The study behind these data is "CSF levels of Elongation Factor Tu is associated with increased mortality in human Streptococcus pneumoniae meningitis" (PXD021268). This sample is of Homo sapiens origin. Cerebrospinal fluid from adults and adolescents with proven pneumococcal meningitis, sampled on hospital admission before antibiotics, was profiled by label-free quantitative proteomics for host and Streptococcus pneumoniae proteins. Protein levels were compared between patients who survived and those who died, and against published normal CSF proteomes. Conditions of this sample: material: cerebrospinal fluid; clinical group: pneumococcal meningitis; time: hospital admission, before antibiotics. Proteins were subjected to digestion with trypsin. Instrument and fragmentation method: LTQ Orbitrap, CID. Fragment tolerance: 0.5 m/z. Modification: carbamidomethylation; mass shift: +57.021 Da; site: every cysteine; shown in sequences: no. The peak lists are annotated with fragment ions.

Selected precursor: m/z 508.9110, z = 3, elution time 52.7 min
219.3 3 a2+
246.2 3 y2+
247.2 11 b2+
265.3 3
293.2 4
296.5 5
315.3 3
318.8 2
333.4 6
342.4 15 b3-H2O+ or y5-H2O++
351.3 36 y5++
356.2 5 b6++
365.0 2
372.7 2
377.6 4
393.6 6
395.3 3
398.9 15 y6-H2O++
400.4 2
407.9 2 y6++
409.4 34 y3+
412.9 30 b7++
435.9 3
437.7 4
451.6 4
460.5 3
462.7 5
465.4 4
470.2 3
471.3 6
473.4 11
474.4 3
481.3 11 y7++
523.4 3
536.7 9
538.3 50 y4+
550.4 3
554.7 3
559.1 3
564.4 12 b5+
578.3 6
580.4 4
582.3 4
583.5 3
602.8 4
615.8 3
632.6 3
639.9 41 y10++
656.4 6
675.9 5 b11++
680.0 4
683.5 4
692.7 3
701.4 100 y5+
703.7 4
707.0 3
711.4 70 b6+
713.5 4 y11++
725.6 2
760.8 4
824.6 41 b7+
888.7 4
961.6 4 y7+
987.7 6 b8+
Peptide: VFLGM[+15.9949]FLYEYAR (confident)
Chemical formula: C74H105N15O18S
Calculated monoisotopic mass: 1523.7483 Da
Error: -24.3 ppm
Bonds covered: 9 of 11
Source protein: Albumin (ALB, P02768)
Position in protein: 349-360
Precursor neutral mass: 1523.711 Da
Cleavage: one end was not made by the enzyme
Order not fixed by the main ion series: L3-M5